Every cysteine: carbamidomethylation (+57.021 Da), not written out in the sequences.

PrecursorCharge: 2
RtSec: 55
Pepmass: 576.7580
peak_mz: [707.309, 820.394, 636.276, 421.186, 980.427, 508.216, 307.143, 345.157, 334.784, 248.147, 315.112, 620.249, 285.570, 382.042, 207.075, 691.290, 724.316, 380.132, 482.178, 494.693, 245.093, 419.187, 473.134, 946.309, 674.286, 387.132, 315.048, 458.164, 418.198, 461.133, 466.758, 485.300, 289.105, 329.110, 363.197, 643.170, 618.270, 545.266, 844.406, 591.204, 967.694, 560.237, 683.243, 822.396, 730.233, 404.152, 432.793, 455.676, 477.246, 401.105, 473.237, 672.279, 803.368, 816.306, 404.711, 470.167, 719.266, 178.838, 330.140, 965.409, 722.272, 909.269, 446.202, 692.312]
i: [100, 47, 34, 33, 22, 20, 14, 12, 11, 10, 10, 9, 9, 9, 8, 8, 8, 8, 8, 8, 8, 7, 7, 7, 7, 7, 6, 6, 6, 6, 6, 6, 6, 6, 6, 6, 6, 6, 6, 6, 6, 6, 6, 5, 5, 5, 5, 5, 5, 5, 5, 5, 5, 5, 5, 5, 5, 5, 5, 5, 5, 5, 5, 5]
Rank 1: ATCLAQSNCK
Probability correct: 0.99
Calculated monoisotopic mass: 1151.5063 Da
Explained intensity: 49%
Backbone bonds with an ion: 7 of 9
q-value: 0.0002
Source protein: Tumor necrosis factor receptor superfamily member 11B-like (LOC115175880, A0A674AG30)
Position in protein: 154-163
Precursor neutral mass: 1151.501 Da
Assigned peaks:
307.14,y2
315.11,b3-H2O
330.14,int. QSN
345.16,y6-H2O(2+)
421.19,y3
446.20,b4
508.22,y4
618.27,y5-H2O
636.28,y5
707.31,y6
803.37,y7-NH3
820.39,y7
980.43,y8

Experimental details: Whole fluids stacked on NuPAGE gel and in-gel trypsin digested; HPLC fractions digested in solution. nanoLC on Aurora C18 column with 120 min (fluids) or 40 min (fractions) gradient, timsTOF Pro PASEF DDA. The digesting enzyme was trypsin. These spectra were measured on timsTOF Pro.